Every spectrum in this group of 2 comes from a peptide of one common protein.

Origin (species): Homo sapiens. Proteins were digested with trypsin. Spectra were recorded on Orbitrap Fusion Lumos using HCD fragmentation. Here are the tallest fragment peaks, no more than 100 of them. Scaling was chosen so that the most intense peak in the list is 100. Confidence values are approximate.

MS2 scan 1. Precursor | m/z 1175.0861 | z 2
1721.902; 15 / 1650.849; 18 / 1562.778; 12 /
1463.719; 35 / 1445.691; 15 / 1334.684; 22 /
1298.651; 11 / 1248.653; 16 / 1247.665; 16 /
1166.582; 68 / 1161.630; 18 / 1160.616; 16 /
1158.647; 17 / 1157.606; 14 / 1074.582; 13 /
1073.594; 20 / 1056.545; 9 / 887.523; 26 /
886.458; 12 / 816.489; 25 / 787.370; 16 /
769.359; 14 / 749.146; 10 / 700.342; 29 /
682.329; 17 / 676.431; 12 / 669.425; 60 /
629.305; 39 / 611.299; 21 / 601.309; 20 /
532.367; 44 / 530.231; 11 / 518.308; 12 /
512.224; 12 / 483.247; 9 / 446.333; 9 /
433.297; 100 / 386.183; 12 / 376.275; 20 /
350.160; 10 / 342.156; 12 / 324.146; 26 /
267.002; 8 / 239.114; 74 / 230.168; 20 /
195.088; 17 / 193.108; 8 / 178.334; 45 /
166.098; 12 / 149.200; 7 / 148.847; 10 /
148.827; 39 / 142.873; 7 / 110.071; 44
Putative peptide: HTFSGVASVESSSGEAFHVGK(+229.16) (99%)
Matched peaks: 376.275 (y1+) | 433.297 (y2+) | 532.367 (y3+) | 669.425 (y4+) | 816.489 (y5+) | 887.523 (y6+) | 1073.594 (y8+) | 1160.616 (y9+) | 1247.665 (y10+) | 1334.684 (y11+) | 1463.719 (y12+) | 1562.778 (y13+) | 239.114 (b2+) | 386.183 (b3+) | 530.231 (b5+) | 629.305 (b6+) | 700.342 (b7+) | 787.370 (b8+) | 886.458 (b9+) | 512.224 (b5-H2O+) | 611.299 (b6-H2O+) | 682.329 (b7-H2O+) | 769.359 (b8-H2O+) | 601.309 (a6+) | 1166.582 (parent-NH3++) | 110.071 (imm(H)) | 230.168 (intact tag)

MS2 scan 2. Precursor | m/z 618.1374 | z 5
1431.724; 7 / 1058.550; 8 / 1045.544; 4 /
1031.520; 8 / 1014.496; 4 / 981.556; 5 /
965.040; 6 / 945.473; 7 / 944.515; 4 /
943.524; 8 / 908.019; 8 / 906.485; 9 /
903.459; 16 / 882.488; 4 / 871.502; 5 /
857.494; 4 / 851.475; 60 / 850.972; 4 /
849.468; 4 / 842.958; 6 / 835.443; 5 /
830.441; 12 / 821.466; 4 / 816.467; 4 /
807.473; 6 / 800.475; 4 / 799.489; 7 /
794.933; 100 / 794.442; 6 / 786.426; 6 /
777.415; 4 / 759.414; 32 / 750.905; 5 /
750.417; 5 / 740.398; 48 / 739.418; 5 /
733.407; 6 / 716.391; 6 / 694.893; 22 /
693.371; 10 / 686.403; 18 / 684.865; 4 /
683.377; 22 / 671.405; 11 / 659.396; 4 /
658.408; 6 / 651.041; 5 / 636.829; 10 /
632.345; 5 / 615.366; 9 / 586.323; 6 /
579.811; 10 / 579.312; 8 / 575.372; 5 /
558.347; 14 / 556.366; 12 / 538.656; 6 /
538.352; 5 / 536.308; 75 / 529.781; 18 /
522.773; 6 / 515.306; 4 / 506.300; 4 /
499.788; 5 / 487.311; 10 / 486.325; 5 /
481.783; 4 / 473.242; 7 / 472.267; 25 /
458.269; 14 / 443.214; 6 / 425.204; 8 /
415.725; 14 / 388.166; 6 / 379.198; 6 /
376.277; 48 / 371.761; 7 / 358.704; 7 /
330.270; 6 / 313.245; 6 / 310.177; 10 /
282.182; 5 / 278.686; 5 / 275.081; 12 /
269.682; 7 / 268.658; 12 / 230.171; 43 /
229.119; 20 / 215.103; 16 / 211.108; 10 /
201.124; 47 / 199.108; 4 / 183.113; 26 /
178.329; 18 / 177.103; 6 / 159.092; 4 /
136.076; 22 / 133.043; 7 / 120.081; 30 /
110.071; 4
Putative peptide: EVVDPTK(+229.16)C(+57.02)NLLAEK(+229.16)QYGFC(+57.02)K(+229.16) (99%)
Matched peaks: 376.277 (y1+) | 536.308 (y2+) | 268.658 (y2++) | 683.377 (y3+) | 740.398 (y4+) | 903.459 (y5+) | 1031.520 (y6+) | 694.893 (y7++) | 759.414 (y8++) | 794.933 (y9++) | 851.475 (y10++) | 908.019 (y11++) | 965.040 (y12++) | 229.119 (b2+) | 443.214 (b4+) | 499.788 (b7++) | 579.811 (b8++) | 636.829 (b9++) | 693.371 (b10++) | 1014.496 (y6-NH3+) | 750.417 (y8-H2O++) | 750.905 (y8-NH3++) | 786.426 (y9-NH3++) | 842.958 (y10-NH3++) | 211.108 (b2-H2O+) | 310.177 (b3-H2O+) | 425.204 (b4-H2O+) | 981.556 (b7-NH3+) | 201.124 (a2+) | 199.108 (int. PT) | 215.103 (int. VD) | 275.081 (int. C(+57.02)N) | 388.166 (int. C(+57.02)NL) | 486.325 (int. K(+229.16)Q) | 487.311 (int. EK(+229.16)) | 556.366 (int. PTK(+229.16)) | 558.347 (int. AEK(+229.16)) | 615.366 (int. EK(+229.16)Q) | 686.403 (int. AEK(+229.16)Q) | 830.441 (int. PTK(+229.16)C(+57.02)N) | 943.524 (int. PTK(+229.16)C(+57.02)NL) | 120.081 (imm(F)) | 133.043 (imm(C(cam))) | 136.076 (imm(Y)) | 230.171 (intact tag)

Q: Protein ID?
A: Alpha-2-HS-glycoprotein (AHSG, P12763, Bos taurus).

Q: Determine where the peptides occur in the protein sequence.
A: EVVDPTKCNLLAEKQYGFCK (212-231), HTFSGVASVESSSGEAFHVGK (313-333).

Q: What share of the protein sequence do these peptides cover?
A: 11% coverage, from 41 of 359 residues.